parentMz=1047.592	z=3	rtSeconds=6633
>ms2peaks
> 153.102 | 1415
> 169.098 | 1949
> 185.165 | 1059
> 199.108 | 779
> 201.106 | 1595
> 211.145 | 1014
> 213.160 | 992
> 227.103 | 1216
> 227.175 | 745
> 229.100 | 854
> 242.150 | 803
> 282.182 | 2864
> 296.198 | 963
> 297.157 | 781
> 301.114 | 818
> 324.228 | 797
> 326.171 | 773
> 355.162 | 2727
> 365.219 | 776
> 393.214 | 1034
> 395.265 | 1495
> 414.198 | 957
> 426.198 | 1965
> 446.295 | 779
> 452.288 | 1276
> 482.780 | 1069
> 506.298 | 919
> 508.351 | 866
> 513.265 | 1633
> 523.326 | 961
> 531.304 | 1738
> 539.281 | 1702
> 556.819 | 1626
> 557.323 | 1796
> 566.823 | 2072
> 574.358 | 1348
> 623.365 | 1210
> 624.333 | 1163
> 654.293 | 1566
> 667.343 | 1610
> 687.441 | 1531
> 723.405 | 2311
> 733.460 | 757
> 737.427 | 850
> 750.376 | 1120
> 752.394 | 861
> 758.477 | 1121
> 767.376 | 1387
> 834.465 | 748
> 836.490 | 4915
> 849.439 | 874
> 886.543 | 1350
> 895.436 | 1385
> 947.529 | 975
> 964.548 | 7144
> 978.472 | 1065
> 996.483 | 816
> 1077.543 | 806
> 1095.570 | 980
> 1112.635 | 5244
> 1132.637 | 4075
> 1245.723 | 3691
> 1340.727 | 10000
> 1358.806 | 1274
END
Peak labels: 446.295 [y4] | 574.358 [y5] | 687.441 [y6] | 758.477 [y7] | 886.543 [y8] | 1112.635 [y10] | 556.819 [y10^2] | 1340.727 [y12] | 213.160 [b2] | 513.265 [b5] | 723.405 [b7] | 836.490 [b8] | 964.548 [b9] | 1132.637 [b11] | 1245.723 [b12] | 1358.806 [b13] | 947.529 [b9-NH3] | 185.165 [a2] | 169.098 [internal-PA] | 199.108 [internal-PE-CO] | 201.106 [internal-PM-CO] | 211.145 [internal-PL] | 227.103 [internal-PE] | 227.175 [internal-LI] | 229.100 [internal-PM] | 242.150 [internal-IQ] | 282.182 [internal-PAL] | 297.157 [internal-QPA] | 301.114 [internal-GQD] | 324.228 [internal-PLI] | 326.171 [internal-DPL] | 355.162 [internal-PEQ] | 395.265 [internal-PALL] | 414.198 [internal-LGQD] | 426.198 [internal-PEQA] | 452.288 [internal-PLIQ] | 508.351 [internal-PALLI] | 539.281 [internal-PEQAL] | 654.293 [internal-PMPEQA] | 667.343 [internal-PEQALQ] | 557.323 [y10^2+i]
Assignment: VLGQDPLIQPALLISEIPMPEQALQTVVK (prob. 0.99)
Modified residues: none | Share of listed intensity explained: 77% | Backbone bonds with an ion: 15 of 28 | Protein match: Phospho-2-dehydro-3-deoxyheptonate aldolase (MMYC01_209645, A0A175VQ54) | Neutral mass: 3139.754 Da | Order not shown by the fragments: V1-L2, G3-D5, P6-L7, P10-A11, I14-I17, P18-M19, P20-E21, T26-K29

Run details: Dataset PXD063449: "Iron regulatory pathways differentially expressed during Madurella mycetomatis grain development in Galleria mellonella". Organism of origin: Madurella mycetomatis. Sample details: strain: MM55; material: mycelia; treatment: iron limitation; time: 7 days; medium: iron-deplete yeast nitrogen base with glucose and glutamine, pH 6.5; extract: SDS lysate, FASP tryptic digest. The protease used was trypsin. Mass spectrometer: Q Exactive. Fragmentation method: HCD.